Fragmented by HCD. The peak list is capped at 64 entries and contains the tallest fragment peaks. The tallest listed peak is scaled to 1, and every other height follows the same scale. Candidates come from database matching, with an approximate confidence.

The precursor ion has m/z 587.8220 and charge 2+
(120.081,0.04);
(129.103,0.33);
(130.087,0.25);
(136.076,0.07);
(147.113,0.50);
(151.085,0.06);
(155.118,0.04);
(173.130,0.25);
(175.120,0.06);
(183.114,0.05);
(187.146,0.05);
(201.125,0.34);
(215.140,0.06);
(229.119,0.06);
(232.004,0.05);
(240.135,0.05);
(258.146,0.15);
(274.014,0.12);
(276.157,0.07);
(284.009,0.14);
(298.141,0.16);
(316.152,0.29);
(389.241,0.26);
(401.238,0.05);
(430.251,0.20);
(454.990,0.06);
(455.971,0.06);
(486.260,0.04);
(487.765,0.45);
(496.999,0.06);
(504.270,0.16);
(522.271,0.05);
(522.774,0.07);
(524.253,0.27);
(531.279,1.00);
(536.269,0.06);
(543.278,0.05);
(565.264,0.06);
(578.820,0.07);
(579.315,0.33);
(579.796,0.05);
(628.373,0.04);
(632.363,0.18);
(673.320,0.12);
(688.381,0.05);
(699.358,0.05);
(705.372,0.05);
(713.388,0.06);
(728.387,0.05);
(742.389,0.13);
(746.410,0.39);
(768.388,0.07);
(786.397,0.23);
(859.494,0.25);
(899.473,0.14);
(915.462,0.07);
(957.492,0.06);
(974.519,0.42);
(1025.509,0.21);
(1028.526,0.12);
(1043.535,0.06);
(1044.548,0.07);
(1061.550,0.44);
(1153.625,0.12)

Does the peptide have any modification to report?
Negative.

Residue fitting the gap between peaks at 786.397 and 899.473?
The observed gap, 113.076, agrees with the residue mass of leucine or isoleucine (L/I), 113.084.

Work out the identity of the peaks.
y1 +K	147.113
y2 +E	276.157
y3 +L	389.241
y4 +D	504.270
y5 +K	632.363
y6 +N	746.410
y7 +L	859.494
y7²⁺	430.251
y8 +D	974.519
y8²⁺	487.765
y9 +S	1061.550
y9²⁺	531.279
b2 +LS	201.125
b3 +D	316.152
b5 +LN	543.278
b7 +KD	786.397
b8 +L	899.473
b9 +E	1028.526
y1-H2O	129.103
y1-NH3	130.087
y2-H2O	258.146
y4-H2O	486.260
y6-H2O	728.387
y8-NH3	957.492
y9-H2O	1043.535
y9-H2O²⁺	522.271
y9-NH3²⁺	522.774
b2-H2O	183.114
b3-H2O	298.141
b7-H2O	768.388
a2	173.130
parent-H2O²⁺	578.820
parent-NH3²⁺	579.315
DL internal	229.119

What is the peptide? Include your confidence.
LSDLNKDLEK
Assignment confidence: high, 99%
Next best: none found

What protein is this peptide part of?
Synaptonemal complex central element protein 3 (SYCE3, A1L190), residues 18 to 27.

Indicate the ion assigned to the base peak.
m/z 531.279 is y9²⁺: the last 9 residues (SDLNKDLEK), charge 2+.

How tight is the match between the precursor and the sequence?
Error +4.5 ppm vs. calculated m/z 587.8193.